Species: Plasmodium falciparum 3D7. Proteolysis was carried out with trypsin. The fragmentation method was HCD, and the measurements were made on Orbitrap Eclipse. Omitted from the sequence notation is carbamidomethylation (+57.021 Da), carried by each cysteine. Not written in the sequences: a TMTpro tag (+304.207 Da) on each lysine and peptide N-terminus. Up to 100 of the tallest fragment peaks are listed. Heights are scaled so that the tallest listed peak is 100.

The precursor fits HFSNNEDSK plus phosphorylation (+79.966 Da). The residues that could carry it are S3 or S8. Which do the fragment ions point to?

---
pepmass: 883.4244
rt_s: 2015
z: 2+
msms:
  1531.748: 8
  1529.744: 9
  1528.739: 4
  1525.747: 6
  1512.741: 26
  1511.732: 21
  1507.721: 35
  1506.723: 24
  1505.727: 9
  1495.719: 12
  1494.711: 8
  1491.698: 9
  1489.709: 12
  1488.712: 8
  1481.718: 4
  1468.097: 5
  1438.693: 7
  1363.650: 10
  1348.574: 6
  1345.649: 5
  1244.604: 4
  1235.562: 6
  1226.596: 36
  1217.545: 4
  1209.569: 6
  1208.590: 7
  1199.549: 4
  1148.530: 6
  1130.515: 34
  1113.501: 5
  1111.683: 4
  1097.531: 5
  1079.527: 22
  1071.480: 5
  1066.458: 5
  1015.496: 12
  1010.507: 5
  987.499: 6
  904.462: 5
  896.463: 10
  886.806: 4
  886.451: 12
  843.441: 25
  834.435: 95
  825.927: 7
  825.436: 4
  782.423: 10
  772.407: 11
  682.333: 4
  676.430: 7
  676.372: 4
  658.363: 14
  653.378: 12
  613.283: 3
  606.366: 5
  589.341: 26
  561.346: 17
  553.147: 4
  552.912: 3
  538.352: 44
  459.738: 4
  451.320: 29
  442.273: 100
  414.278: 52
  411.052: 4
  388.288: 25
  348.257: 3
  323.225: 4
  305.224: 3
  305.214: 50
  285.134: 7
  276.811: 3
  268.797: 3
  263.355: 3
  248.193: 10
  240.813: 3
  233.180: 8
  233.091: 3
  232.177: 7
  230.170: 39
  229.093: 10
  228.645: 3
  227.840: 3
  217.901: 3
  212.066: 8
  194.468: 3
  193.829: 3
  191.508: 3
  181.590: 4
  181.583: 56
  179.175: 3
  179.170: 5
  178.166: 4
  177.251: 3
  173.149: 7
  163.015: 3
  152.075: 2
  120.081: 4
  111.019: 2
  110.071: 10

The residue carrying it is S3: HFS(ph)NNEDSK. Compatible with y_2 at 538.352, y_3 at 653.378 and y_4 at 782.423: S3. Not compatible: S8.

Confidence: very high
Fragment ions: 442.273 is b_1, 834.435 is precursor-H3PO4++, 414.278 is a_1, 305.214 is intact tag, 538.352 is y_2, 1226.596 is y_8-H3PO4, 1130.515 is b_7-H3PO4, 451.320 is y_1, 589.341 is b_2, 1079.527 is y_7-H3PO4, 561.346 is a_2, 658.363 is b_3-H3PO4, 1015.496 is b_6-H3PO4, 653.378 is y_3, 886.451 is b_5-H3PO4, 772.407 is b_4-H3PO4, 782.423 is y_4, 110.071 is imm H, 229.093 is int(NN), 896.463 is y_5, 1010.507 is y_6, 120.081 is imm F, 1217.545 is b_8-H3PO4